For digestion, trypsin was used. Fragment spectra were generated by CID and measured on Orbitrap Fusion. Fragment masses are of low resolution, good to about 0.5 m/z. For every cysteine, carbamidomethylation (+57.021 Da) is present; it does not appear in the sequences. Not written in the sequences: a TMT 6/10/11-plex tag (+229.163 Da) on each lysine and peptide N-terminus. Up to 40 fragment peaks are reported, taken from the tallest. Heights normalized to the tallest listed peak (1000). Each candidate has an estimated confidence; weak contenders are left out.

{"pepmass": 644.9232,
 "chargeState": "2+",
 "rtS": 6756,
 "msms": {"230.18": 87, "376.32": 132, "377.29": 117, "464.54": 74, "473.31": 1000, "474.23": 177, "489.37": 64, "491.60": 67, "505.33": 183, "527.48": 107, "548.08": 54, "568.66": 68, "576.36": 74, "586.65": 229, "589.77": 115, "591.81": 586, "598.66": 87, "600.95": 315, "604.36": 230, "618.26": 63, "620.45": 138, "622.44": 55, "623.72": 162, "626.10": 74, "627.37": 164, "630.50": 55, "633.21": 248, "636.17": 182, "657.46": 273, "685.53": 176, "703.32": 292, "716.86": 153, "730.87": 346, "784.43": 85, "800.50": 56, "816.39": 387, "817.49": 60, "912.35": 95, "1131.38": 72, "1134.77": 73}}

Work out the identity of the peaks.
376.32 is y1 | 473.31 is y2 | 685.53 is y4 | 784.43 is y5 | 377.29 is b1 | 505.33 is b2 | 604.36 is b3 | 703.32 is b4 | 816.39 is b5 | 576.36 is a3 | 636.17 is parent-H2O^2 | 474.23 is y2 isotope | 817.49 is b5 isotope

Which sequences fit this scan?
FQVVIPK 0.99

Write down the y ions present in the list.
y1, y2, y4 and y5.

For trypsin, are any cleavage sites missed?
The peptide contains none.